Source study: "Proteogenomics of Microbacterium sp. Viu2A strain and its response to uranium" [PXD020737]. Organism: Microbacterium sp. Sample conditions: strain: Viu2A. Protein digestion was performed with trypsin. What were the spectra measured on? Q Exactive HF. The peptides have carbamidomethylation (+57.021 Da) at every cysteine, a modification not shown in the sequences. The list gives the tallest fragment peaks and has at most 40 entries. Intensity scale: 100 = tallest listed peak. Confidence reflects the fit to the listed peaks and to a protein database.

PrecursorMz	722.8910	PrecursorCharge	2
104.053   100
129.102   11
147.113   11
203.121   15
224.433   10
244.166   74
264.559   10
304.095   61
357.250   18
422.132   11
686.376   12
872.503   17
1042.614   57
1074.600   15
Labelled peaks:
- y1, 147.11
- y2, 244.17
- y3, 357.25
- y8, 872.50
- y10, 1042.61
- b3, 304.10
- y1-18, 129.10
- Imm-M, 104.05
First choice: GDMVGLDSSIILPK
Reliability: strong
Molecular formula: C63H109N15O21S
Calculated monoisotopic mass: 1443.7643 Da
Cleavages seen: 6 of 13
Stretches of unproven order: G1-M3, G5-L6, D7-I11